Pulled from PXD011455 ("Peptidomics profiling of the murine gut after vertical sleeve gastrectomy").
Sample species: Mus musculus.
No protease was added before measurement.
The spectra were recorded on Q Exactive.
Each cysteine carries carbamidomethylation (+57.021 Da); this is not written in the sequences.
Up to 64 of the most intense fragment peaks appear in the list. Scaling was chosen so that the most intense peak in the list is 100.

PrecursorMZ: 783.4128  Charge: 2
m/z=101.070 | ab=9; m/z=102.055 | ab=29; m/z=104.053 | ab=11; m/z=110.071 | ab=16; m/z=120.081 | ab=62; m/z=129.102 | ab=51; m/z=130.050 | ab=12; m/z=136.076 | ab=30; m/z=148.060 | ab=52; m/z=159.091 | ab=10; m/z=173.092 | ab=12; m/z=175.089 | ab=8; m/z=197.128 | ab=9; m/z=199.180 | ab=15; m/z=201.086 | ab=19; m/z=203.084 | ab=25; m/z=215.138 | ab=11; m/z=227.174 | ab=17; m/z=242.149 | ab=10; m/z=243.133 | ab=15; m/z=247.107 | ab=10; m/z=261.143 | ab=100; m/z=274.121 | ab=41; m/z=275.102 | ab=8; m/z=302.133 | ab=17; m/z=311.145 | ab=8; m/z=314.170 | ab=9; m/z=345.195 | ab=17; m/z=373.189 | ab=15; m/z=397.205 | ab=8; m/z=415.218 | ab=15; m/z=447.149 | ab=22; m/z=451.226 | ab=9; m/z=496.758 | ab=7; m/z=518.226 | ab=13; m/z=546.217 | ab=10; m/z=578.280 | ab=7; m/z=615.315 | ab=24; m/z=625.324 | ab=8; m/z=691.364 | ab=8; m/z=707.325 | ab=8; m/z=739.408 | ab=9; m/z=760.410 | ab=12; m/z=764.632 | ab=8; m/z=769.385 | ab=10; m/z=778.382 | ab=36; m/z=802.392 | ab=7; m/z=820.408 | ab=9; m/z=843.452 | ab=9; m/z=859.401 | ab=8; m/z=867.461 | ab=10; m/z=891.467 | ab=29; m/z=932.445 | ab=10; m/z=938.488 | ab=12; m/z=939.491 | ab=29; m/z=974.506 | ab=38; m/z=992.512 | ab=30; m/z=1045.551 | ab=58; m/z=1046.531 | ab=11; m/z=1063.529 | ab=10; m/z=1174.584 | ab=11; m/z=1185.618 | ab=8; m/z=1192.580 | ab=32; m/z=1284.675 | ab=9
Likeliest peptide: MAAVLEYLTAEILE
Reliability: 0.99
Modifications: none
Theoretical neutral mass: 1564.8058 Da
Mass error: +3.3 ppm
Bond coverage: 10 of 13
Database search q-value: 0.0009
Precursor neutral mass: 1564.811 Da
Fragment ions: y2 261.143, y1 148.060, b3 274.121, b9-H2O 974.506, b7 778.382, b11 1192.580, b9 992.512, Imm-Y 136.076, Imm-E 102.055, b8 891.467, b2 203.084, b6 615.315, internal AE 201.086, a4 345.195, internal IL 227.174, internal TAE 302.133, internal LTAE 415.218, internal IL-CO 199.180, b4 373.189, y2-H2O 243.133, y1-H2O 130.050, internal TA 173.092, b11-H2O 1174.584, internal LT 215.138, Imm-M 104.053, internal AAV 242.149, internal LT-H2O 197.128, internal AEI 314.170, a2 175.089